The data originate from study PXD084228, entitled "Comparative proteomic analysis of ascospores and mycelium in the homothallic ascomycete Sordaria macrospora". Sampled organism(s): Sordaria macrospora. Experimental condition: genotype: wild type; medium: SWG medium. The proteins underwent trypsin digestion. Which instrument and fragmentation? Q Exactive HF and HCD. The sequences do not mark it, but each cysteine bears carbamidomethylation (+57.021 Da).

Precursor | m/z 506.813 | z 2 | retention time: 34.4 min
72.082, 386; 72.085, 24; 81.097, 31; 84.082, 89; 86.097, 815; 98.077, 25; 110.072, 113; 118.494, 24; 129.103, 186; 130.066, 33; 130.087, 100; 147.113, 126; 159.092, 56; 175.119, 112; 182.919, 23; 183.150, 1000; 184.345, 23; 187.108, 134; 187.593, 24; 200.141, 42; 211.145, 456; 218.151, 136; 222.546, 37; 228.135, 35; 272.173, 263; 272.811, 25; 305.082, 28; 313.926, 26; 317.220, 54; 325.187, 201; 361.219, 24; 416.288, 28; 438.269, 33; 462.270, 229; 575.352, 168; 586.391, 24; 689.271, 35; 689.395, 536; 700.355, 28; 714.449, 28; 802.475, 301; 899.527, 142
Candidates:
* IPINITVSR (secure)
Modifications: none
Theoretical neutral mass: 1011.6077 Da
Intensity explained: 74%
Cleavages seen: 7 of 8
From protein: Large ribosomal subunit protein uL15/eL18 domain-containing protein (SMACR_02075, A0A8S8ZQ26)
Residues: 172-180
Protein's organism: Sordaria macrospora
Precursor neutral mass: 1011.611 Da
Order not fixed by the main ion series: V7-S8
Peak assignments: a2 at 183.150; imm L/I at 86.097; y6 at 689.395; b2 at 211.145; imm V at 72.082; y7 at 802.475; y4 at 462.270; internal-PIN at 325.187; y5 at 575.352; y8 at 899.527; internal-VS at 187.108; y1 at 175.119; internal-IN-CO at 200.141; internal-IN at 228.135; b4 at 438.269; y3 at 361.219